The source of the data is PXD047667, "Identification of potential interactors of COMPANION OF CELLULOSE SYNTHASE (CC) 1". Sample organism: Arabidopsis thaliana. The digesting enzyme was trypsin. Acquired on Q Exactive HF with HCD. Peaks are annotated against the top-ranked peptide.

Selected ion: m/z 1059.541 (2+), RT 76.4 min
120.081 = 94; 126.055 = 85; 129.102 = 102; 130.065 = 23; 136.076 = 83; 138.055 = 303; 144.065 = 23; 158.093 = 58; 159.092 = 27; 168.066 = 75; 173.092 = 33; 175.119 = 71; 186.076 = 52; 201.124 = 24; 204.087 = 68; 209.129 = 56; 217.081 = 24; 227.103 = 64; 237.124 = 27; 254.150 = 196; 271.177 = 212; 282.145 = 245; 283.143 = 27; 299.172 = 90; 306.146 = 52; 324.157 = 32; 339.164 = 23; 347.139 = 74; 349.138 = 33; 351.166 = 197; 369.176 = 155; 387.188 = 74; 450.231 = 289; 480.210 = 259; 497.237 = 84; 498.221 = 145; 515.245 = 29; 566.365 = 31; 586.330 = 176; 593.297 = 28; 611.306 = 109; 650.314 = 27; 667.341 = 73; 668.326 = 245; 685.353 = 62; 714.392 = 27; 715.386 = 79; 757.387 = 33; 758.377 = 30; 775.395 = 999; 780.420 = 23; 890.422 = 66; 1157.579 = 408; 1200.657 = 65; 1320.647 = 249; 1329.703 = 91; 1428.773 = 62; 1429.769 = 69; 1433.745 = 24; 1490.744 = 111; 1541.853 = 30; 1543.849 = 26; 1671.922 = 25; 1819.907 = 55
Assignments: y1 +R (175.119), y4 +STS (450.231), y7 +PLD (775.395), y8 +D (890.422), y11 +PAV (1157.579), y12 +Y (1320.647), y14 +GI (1490.744), y17 +SEL (1819.907), b2 +(cam)-QI (299.172), b4 +SE (515.245), b6 +LG (685.353), y7-H2O (757.387), b2-NH3 (282.145), b3-NH3 (369.176), b4-H2O (497.237), b4-NH3 (498.221), b5-NH3 (611.306), b6-H2O (667.341), b6-NH3 (668.326), b7-H2O (780.420), a1 (158.093), a2 (271.177), internal-IS (201.124), internal-SE (217.081), internal-SELG (387.188), immonium Y (136.076)
Proposed peptide: (cam)-QISELGIYPAVDPLDSTSR, probability 50%